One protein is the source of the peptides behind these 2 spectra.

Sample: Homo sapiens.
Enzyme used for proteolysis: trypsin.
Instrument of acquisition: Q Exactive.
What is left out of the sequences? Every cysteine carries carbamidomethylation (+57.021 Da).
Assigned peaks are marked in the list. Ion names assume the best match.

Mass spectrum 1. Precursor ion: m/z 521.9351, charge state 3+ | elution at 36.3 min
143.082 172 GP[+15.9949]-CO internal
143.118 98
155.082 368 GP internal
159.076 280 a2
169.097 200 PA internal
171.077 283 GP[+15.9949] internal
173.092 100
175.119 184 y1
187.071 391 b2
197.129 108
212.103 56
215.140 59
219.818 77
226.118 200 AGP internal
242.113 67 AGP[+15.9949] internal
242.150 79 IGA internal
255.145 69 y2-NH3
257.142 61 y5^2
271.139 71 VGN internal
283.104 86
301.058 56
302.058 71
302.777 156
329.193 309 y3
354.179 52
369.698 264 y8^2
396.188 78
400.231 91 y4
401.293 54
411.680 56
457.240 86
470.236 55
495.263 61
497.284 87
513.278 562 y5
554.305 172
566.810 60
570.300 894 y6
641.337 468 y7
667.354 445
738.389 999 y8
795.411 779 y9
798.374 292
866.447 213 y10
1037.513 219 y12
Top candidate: GEIGAVGNAGPAGP[+15.9949]AGPR [highly likely, 90%]

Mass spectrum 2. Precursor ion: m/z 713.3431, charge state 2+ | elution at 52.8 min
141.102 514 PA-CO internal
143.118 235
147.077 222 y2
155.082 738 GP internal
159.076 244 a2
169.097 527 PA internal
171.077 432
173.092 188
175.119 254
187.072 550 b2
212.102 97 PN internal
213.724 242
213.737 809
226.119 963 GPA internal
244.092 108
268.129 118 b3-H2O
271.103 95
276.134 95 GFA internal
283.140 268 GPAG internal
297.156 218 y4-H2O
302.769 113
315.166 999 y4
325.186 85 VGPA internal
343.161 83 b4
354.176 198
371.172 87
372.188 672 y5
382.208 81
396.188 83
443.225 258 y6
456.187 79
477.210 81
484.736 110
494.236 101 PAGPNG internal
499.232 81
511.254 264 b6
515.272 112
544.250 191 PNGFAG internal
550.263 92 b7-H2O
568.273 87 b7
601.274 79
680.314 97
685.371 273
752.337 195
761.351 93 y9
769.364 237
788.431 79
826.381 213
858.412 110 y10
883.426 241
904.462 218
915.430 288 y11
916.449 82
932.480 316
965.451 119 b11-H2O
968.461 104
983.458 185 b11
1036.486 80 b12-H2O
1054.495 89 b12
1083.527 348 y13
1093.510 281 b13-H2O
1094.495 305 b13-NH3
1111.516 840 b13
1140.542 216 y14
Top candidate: GEVGPAGPNGFAGPAGA [almost certain, 99%]

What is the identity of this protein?
Collagen alpha-2(I) chain (COL1A2, P08123).

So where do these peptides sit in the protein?
GEIGAVGNAGPAGPAGPR (265-282), GEVGPAGPNGFAGPAGA (715-731).

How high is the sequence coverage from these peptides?
Sequence coverage is 3% (35 of 1366 residues).